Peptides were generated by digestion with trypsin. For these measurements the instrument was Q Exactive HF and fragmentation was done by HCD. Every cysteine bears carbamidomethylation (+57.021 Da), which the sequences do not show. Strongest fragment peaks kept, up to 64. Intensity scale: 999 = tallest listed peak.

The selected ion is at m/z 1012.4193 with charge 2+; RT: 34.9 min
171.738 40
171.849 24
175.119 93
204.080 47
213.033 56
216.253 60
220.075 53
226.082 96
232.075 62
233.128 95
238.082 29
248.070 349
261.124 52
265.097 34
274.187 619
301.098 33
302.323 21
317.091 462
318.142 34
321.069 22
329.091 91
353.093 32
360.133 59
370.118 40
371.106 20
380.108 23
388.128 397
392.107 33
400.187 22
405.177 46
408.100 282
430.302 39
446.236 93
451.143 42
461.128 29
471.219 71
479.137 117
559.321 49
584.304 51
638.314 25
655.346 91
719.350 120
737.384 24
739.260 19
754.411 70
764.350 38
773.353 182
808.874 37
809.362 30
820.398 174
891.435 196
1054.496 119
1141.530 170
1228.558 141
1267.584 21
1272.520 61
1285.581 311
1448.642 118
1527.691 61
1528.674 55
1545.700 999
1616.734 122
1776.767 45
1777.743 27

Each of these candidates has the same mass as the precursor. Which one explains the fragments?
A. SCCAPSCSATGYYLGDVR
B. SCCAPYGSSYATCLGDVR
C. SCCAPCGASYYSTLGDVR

Answer: B

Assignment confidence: 99%
Fragment matches: y1 175.119 | internal CA-28 204.080 | a2 220.075 | internal CA 232.075 | internal PY-28 233.128 | b2 248.070 | internal PY 261.124 | y2 274.187 | internal PYG 318.142 | internal CC 321.069 | a3 380.108 | internal CCA 392.107 | internal PYGS 405.177 | b3 408.100 | y4 446.236 | a4 451.143 | b4-18 461.128 | b4 479.137 | y5 559.321 | y6 719.350 | b6 739.260 | y14-18^2 764.350 | y14^2 773.353 | y15^2 808.874 | y7 820.398 | y8 891.435 | y9 1054.496 | y10 1141.530 | y11 1228.558 | y12 1285.581 | y13 1448.642 | y14-18 1527.691 | y14-17 1528.674 | y14 1545.700 | y15 1616.734 | y16 1776.767